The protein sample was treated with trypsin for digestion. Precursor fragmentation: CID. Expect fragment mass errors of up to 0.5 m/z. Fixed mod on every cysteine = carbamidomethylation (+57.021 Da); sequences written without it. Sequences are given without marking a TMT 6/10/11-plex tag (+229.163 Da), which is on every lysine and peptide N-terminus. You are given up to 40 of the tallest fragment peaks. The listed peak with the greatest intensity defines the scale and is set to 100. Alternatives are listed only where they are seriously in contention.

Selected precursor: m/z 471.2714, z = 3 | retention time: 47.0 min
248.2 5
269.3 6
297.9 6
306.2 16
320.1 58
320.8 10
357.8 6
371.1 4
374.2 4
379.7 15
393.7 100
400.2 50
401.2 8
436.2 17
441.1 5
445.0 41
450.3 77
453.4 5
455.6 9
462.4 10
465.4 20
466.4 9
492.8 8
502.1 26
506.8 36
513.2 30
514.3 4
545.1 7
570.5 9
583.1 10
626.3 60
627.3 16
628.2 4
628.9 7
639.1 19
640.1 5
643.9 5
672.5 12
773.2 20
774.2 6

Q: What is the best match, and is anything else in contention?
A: SGQHFLIPQR, probability 99%

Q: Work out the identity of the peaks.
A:
* 400.2 = y3
* 513.2 = y4
* 626.3 = y5
* 773.2 = y6
* 455.6 = y7++
* 374.2 = b2
* 502.1 = b3
* 639.1 = b4
* 320.1 = b4++
* 393.7 = b5++
* 450.3 = b6++
* 506.8 = b7++
* 441.1 = b6-H2O++
* 465.4 = precursor-H2O+++
* 401.2 = y3 isotope
* 514.3 = y4 isotope
* 627.3 = y5 isotope
* 640.1 = b4 isotope
* 774.2 = y6 isotope

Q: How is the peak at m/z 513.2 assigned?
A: The peak at m/z 513.2 comes from y4, that is, the last 4 residues (IPQR), charge 1+.

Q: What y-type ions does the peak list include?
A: y3, y4, y5, y6 and y7.